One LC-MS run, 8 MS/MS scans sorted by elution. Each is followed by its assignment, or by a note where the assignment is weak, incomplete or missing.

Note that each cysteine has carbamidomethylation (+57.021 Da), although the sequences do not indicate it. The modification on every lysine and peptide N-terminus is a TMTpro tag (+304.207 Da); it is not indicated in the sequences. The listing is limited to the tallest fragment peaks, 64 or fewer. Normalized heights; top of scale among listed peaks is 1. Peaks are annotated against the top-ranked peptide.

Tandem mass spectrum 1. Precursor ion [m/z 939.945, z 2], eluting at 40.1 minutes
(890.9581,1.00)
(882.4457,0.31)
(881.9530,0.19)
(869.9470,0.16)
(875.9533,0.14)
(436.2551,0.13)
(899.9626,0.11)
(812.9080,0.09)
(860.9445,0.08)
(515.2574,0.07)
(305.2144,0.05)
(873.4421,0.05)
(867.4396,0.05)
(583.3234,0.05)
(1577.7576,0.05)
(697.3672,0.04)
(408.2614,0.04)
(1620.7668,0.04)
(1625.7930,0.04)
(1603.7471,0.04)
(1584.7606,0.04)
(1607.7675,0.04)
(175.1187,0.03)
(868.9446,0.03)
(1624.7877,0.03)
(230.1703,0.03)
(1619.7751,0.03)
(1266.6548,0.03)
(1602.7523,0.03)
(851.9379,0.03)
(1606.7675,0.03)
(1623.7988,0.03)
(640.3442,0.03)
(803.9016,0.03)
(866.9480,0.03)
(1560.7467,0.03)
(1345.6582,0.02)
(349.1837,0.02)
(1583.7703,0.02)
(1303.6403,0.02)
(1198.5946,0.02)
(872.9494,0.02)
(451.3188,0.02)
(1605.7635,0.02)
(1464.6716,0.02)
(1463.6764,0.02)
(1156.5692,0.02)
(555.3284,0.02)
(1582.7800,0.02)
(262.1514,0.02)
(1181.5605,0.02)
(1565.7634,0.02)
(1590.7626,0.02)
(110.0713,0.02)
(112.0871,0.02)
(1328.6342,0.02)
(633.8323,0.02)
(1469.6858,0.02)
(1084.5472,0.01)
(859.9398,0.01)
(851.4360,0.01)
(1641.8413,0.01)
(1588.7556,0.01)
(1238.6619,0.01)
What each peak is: {"y1 +R": 175.1187, "y2 +S": 262.1514, "y3 +S": 349.1837, "b1 +M": 436.2551, "b2 +F": 583.3234, "b3 +G": 640.3442, "b4 +G": 697.3672, "b6 +PG": 851.4360, "b10": 1266.6548, "b10²⁺": 633.8323, "y5-H3PO4": 515.2574, "y11-H3PO4": 1084.5472, "y13-H3PO4": 1198.5946, "y14-H3PO4": 1345.6582, "b14-H3PO4²⁺": 803.9016, "a1": 408.2614, "a2": 555.3284, "a10": 1238.6619, "precursor-H3PO4²⁺": 890.9581, "imm. R-NH3": 112.0871, "whole tag": 305.2144}
Candidates:
1. MFGGPGTASRPS(ph)SSR, fairly confident
2. MFGGPGTASRPSS(ph)SR, doubtful
The peaks do not settle the modification site.
Modifications: phosphorylation on S12 | Explained intensity: 45% | Measured neutral mass: 1877.875 Da

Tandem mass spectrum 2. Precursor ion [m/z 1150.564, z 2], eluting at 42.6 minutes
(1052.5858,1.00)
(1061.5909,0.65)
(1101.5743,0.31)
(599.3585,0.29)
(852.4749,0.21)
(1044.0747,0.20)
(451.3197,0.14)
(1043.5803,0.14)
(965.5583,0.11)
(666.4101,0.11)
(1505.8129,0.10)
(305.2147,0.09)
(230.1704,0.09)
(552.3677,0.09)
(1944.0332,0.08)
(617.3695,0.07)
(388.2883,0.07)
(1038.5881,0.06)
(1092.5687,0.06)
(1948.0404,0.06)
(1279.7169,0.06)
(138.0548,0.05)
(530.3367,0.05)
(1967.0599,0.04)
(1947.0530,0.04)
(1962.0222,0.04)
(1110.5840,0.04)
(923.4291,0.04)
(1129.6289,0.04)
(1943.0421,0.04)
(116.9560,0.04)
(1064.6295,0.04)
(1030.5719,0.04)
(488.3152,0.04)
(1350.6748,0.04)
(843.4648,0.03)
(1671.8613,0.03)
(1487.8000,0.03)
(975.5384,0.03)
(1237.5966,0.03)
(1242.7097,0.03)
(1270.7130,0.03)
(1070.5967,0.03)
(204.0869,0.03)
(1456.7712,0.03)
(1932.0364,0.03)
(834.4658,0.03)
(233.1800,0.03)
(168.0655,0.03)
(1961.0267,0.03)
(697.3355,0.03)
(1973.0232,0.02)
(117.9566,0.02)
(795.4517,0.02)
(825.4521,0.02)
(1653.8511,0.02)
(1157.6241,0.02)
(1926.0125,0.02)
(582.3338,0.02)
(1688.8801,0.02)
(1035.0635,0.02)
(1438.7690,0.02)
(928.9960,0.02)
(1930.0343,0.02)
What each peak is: {"y1 +K": 451.3197, "y2 +T": 552.3677, "y3 +N": 666.4101, "y4 +E": 795.4517, "y5 +G": 852.4749, "y6 +I": 965.5583, "y7 +V": 1064.6295, "y9 +SQ": 1279.7169, "y11 +PE": 1505.8129, "y5-H2O": 834.4658, "y11-H2O": 1487.8000, "b2-H3PO4": 530.3367, "b3-H3PO4": 697.3355, "b5-H3PO4": 923.4291, "b8-H3PO4": 1237.5966, "b9-H3PO4": 1350.6748, "precursor-H3PO4²⁺": 1101.5743, "whole tag": 305.2147}
Candidates:
1. S(ph)RS(ph)PESQVIGENTK, fairly confident
2. SRS(ph)PES(ph)QVIGENTK, doubtful
The peaks do not settle the modification site.
Modifications: phosphorylation on S1 and phosphorylation on S3 | Explained intensity: 28% | Measured neutral mass: 2299.113 Da

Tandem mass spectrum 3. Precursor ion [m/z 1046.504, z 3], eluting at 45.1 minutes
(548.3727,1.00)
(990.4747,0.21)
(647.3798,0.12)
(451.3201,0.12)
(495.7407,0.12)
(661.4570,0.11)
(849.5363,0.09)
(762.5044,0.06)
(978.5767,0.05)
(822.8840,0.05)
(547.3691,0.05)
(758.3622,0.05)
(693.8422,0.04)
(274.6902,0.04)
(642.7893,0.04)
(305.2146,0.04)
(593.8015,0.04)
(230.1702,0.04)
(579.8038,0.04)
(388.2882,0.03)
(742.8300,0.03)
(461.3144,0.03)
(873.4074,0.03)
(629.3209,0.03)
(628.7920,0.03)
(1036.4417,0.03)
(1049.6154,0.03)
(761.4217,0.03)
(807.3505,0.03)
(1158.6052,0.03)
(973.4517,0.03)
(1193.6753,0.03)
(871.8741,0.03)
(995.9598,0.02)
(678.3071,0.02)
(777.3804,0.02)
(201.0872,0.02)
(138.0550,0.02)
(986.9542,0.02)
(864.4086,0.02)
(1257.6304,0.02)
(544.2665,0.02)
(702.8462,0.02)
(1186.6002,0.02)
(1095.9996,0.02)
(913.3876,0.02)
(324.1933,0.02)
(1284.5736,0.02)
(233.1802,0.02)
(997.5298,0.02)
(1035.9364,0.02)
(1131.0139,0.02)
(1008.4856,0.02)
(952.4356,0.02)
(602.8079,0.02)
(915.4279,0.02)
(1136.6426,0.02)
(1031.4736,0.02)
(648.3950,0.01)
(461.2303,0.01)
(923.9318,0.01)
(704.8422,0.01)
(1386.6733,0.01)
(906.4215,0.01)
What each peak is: {"y1 +K": 451.3201, "y2 +P": 548.3727, "y2²⁺": 274.6902, "y3 +L": 661.4570, "y4 +T": 762.5044, "y5 +S": 849.5363, "y6 +E": 978.5767, "y7 +A": 1049.6154, "y8 +S": 1136.6426, "y9 +G": 1193.6753, "b1 +R": 461.3144, "b3 +AD": 647.3798, "b3²⁺": 324.1933, "b4 +N": 761.4217, "b5²⁺ +C": 461.2303, "b8 +S(ph)PV": 1284.5736, "b8²⁺": 642.7893, "b9²⁺ +A": 678.3071, "b10²⁺ +E": 742.8300, "b11²⁺ +E": 807.3505, "b12²⁺ +E": 871.8741, "b6-H3PO4": 990.4747, "b6-H3PO4²⁺": 495.7407, "b7-H3PO4²⁺": 544.2665, "b8-H3PO4": 1186.6002, "b8-H3PO4²⁺": 593.8015, "b9-H3PO4": 1257.6304, "b9-H3PO4²⁺": 629.3209, "b10-H3PO4": 1386.6733, "b10-H3PO4²⁺": 693.8422, "b11-H3PO4²⁺": 758.3622, "b12-H3PO4²⁺": 822.8840, "b13-H3PO4²⁺": 873.4074, "b13-H2O²⁺": 913.3876, "b14-H3PO4²⁺": 923.9318, "b15-H3PO4²⁺": 952.4356, "b16-H3PO4²⁺": 995.9598, "b16-H2O²⁺": 1035.9364, "b16-NH3²⁺": 1036.4417, "b17-H3PO4²⁺": 1031.4736, "b18-H3PO4²⁺": 1095.9996, "internal AE": 201.0872, "whole tag": 305.2146}
Candidates:
1. RADNCS(ph)PVAEEETTGSAESTLPK, confident
Modifications: phosphorylation on S6 | Explained intensity: 85% | Measured neutral mass: 3136.490 Da

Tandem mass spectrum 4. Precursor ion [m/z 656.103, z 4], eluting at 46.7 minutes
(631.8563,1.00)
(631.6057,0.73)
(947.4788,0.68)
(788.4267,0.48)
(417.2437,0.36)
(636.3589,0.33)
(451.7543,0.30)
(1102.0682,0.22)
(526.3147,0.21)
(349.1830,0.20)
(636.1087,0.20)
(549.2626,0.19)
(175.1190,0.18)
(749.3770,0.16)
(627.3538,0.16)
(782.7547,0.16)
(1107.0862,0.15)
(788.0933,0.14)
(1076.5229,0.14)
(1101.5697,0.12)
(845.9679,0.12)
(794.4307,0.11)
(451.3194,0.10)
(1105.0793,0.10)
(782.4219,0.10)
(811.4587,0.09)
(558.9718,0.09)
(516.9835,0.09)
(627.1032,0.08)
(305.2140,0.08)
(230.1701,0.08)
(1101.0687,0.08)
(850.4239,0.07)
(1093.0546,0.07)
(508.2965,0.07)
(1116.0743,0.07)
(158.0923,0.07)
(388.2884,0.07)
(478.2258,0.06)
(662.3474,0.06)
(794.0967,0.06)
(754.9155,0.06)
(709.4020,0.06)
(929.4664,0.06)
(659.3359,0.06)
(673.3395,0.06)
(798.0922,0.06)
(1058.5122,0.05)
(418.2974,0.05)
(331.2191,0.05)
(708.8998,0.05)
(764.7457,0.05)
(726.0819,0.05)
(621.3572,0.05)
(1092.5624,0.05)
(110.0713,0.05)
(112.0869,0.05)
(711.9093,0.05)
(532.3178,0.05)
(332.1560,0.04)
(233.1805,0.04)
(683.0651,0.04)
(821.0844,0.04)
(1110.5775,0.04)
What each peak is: {"y1 +R": 175.1190, "y3 +SS": 349.1830, "y4 +E": 478.2258, "y5 +A": 549.2626, "y6 +I": 662.3474, "y7 +S": 749.3770, "y8 +T": 850.4239, "y9 +P": 947.4788, "y10 +E": 1076.5229, "y11²⁺ +K": 754.9155, "y12²⁺ +L": 811.4587, "b1 +L": 418.2974, "b3²⁺ +SR": 331.2191, "b5²⁺ +GD": 417.2437, "b9³⁺": 558.9718, "y1-NH3": 158.0923, "y3-NH3": 332.1560, "y9-H2O": 929.4664, "y10-H2O": 1058.5122, "y13-H3PO4²⁺": 845.9679, "b6-H3PO4²⁺": 451.7543, "b7-H3PO4²⁺": 508.2965, "precursor-H3PO4⁴⁺": 631.6057, "imm. R-NH3": 112.0869, "whole tag": 305.2140, "precursor-H3PO4⁴⁺ isotope": 631.8563}
Candidates:
1. LSRGDS(ph)LKEPTSIAESSR, confident
Modifications: phosphorylation on S6 | Explained intensity: 56% | Measured neutral mass: 2620.383 Da

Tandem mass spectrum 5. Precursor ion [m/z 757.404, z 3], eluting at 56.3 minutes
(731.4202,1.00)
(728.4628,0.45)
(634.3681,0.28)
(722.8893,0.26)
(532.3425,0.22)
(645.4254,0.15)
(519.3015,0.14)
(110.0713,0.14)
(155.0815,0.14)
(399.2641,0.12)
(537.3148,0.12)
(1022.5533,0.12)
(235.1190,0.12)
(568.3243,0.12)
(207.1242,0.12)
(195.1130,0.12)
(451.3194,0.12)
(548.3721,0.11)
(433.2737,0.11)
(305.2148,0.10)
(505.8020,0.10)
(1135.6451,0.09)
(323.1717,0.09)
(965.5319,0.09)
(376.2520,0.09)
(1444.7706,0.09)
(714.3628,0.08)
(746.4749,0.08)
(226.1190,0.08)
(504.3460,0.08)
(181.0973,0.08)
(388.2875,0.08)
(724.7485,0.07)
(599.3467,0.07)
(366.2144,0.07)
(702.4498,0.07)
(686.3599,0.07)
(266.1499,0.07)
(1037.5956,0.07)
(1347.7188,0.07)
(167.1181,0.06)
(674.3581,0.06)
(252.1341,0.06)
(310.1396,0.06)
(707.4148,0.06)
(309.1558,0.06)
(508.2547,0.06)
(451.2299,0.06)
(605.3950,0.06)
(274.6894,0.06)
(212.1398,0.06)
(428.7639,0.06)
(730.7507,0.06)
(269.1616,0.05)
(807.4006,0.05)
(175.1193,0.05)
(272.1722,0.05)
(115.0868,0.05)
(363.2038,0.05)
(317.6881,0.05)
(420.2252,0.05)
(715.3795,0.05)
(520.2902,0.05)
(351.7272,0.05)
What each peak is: {"y1 +R": 175.1193, "y2 +P": 272.1722, "y5 +PPA": 537.3148, "y5²⁺": 269.1616, "y6 +P": 634.3681, "y6²⁺": 317.6881, "y7 +P": 731.4202, "y7²⁺": 366.2144, "y9 +PH": 965.5319, "y10 +G": 1022.5533, "y11 +L": 1135.6451, "y11²⁺": 568.3243, "y13 +PD": 1347.7188, "y13²⁺": 674.3581, "y14 +P": 1444.7706, "y14²⁺": 722.8893, "b1 +A": 376.2520, "b2 +G": 433.2737, "b3 +V": 532.3425, "b4 +L": 645.4254, "y5-NH3": 520.2902, "b5-H3PO4": 728.4628, "b8-H3PO4": 1037.5956, "a3": 504.3460, "precursor-H3PO4³⁺": 724.7485, "internal GP": 155.0815, "internal PP-CO": 167.1181, "internal PP": 195.1130, "internal PH-CO": 207.1242, "internal PH": 235.1190, "internal PPA": 266.1499, "internal PPD": 310.1396, "internal PPPA": 363.2038, "imm. H": 110.0713, "whole tag": 305.2148}
Candidates:
1. AGVLT(ph)PPDLGPHPPPPAPR, confident
Modifications: phosphorylation on T5 | Explained intensity: 69% | Measured neutral mass: 2269.190 Da

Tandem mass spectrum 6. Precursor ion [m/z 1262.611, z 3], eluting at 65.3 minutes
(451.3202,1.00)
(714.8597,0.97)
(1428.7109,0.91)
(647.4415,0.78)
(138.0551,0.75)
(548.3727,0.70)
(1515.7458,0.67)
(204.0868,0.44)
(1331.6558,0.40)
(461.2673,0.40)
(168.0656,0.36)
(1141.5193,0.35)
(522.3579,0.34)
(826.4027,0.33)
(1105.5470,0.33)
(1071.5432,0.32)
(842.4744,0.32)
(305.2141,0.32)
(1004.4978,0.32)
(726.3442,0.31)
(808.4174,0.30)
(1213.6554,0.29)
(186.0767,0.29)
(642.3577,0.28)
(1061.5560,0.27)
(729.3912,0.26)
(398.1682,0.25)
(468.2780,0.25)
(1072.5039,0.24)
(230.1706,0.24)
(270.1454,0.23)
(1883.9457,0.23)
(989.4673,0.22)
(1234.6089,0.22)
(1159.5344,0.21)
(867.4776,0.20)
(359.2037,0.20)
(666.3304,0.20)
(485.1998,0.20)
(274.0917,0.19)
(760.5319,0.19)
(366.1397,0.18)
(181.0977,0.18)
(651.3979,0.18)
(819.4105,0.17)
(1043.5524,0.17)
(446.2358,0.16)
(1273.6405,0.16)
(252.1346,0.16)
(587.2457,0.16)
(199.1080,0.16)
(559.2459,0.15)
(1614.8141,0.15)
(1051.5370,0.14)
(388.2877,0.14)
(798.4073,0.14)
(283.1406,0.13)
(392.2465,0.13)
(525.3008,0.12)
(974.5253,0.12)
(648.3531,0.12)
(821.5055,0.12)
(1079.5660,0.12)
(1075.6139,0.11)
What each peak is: {"y3 +PSR": 359.2037, "y4 +S": 446.2358, "y6 +PV": 642.3577, "y7 +S": 729.3912, "y8 +I": 842.4744, "y11 +GGD": 1071.5432, "y12 +Y": 1234.6089, "y13 +P": 1331.6558, "y13²⁺": 666.3304, "y14 +P": 1428.7109, "y14²⁺": 714.8597, "y15 +S": 1515.7458, "y16 +V": 1614.8141, "y19 +PTA": 1883.9457, "b1 +S": 392.2465, "b2 +S(ph)": 559.2459, "b5 +PGL": 826.4027, "b6 +Y": 989.4673, "b2-H3PO4": 461.2673, "b7-H2O": 1072.5039, "b8-H3PO4": 1079.5660, "b8-H2O": 1159.5344, "a5": 798.4073, "internal PTA-H2O": 252.1346, "internal PTA": 270.1454, "internal PGQ": 283.1406, "internal PGQD": 398.1682, "internal PGQDS": 485.1998, "internal PPYGGD": 587.2457, "whole tag": 305.2141}
Candidates:
1. SS(ph)PGLYTSPGQDSLQPTAVSPPYGGDISPVSPSR, confident
Modifications: phosphorylation on S2 | Explained intensity: 47% | Measured neutral mass: 3784.811 Da

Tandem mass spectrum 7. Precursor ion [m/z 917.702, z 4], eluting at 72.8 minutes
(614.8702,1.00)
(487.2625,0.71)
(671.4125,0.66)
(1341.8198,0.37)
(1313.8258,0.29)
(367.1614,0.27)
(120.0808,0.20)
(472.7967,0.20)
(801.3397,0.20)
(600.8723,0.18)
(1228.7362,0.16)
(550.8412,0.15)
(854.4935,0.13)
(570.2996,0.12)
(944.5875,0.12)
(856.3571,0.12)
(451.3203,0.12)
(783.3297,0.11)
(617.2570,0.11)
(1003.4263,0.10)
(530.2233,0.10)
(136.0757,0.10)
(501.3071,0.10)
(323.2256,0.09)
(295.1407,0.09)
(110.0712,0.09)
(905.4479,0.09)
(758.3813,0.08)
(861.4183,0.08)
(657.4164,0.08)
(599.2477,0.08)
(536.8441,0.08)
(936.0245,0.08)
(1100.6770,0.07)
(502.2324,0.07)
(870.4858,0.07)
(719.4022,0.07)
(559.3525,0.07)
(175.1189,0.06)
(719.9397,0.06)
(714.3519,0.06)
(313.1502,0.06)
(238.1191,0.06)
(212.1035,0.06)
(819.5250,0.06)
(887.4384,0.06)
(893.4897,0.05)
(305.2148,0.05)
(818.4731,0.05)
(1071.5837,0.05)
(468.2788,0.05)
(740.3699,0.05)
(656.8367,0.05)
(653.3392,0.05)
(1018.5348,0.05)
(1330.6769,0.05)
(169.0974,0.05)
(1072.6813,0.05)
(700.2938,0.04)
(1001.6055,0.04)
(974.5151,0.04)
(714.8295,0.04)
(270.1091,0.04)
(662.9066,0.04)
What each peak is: {"y1 +R": 175.1189, "y5": 487.2625, "y8 +STT(ph)": 856.3571, "y9 +F": 1003.4263, "y14²⁺": 714.8295, "b6": 944.5875, "b6²⁺": 472.7967, "b7 +G": 1001.6055, "b7²⁺": 501.3071, "b8 +V": 1100.6770, "b8²⁺": 550.8412, "b9 +Q": 1228.7362, "b9²⁺": 614.8702, "b10 +L": 1341.8198, "b10²⁺": 671.4125, "b11²⁺ +P": 719.9397, "b14²⁺ +PGD": 854.4935, "b15²⁺ +Y": 936.0245, "y6-H3PO4": 570.2996, "y8-H3PO4": 758.3813, "y9-H3PO4": 905.4479, "y10-H3PO4": 1018.5348, "y14-H3PO4": 1330.6769, "b10-NH3²⁺": 662.9066, "b18-H3PO4²⁺": 1071.5837, "a8": 1072.6813, "a10": 1313.8258, "internal PGG": 212.1035, "internal PGD": 270.1091, "internal PGGT": 313.1502, "internal PPGD": 367.1614, "internal PPGDY": 530.2233, "internal PPGDYS": 617.2570, "imm. F": 120.0808, "imm. Y": 136.0757, "whole tag": 305.2148}
Candidates:
1. RVVLGDGVQLPPGDYSTT(ph)PGGTLFSTT(ph)PGGTR, tentative
2. RVVLGDGVQLPPGDYS(ph)TTPGGTLFSTT(ph)PGGTR, doubtful
3. RVVLGDGVQLPPGDYST(ph)TPGGTLFSTT(ph)PGGTR, doubtful
The peaks do not settle the modification site.
Measured neutral mass: 3666.779 Da

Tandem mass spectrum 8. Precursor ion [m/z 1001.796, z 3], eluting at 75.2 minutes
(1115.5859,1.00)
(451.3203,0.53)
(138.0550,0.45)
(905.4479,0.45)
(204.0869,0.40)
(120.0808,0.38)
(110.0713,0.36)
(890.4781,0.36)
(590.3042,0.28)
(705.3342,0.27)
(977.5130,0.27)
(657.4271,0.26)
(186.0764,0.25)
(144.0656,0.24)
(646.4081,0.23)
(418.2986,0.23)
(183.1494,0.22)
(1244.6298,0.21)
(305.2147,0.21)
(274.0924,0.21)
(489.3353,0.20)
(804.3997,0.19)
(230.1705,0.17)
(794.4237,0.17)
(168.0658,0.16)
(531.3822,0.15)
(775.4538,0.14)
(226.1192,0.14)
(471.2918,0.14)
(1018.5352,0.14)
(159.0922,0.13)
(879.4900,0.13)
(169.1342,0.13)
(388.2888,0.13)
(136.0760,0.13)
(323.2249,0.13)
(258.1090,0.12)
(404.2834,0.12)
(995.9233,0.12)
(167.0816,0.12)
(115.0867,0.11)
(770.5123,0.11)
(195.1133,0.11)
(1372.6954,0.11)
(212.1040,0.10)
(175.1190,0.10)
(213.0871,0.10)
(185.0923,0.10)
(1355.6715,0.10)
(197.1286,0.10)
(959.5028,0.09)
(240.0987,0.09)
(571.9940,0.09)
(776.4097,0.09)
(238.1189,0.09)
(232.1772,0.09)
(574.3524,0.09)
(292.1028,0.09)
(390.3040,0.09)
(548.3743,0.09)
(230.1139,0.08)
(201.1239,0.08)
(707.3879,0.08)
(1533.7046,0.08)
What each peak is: {"y1 +R": 175.1190, "y4 +QTW": 590.3042, "y5 +D": 705.3342, "y6 +V": 804.3997, "y7 +T": 905.4479, "y8 +I": 1018.5352, "y9 +P": 1115.5859, "y10 +E": 1244.6298, "y11 +Q": 1372.6954, "b1 +I": 418.2986, "b2 +L": 531.3822, "b3 +D": 646.4081, "b4 +E": 775.4538, "b5 +D": 890.4781, "b6 +S": 977.5130, "y11-NH3": 1355.6715, "b6-H2O": 959.5028, "b11-H3PO4": 1533.7046, "a1": 390.3040, "imm. W": 159.0922, "whole tag": 305.2147}
Candidates:
1. ILDEDSWS(ph)DGEQEPITVDQTWR, fairly confident
Modifications: phosphorylation on S8 | Explained intensity: 41% | Measured neutral mass: 3002.366 Da

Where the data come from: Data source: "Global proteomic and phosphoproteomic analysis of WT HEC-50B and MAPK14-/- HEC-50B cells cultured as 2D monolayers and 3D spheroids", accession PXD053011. Organism: Homo sapiens. Conditions of this sample: strain: HEC-50B; material: cells; time: 12 days culture; extract: phosphopeptides (Fe-NTA enrichment); mixed conditions: wild type and MAPK14 knockout, 2D monolayer and 3D spheroid; fraction: 4. Protein digestion was performed with trypsin. Acquired on Orbitrap Exploris 480 with HCD.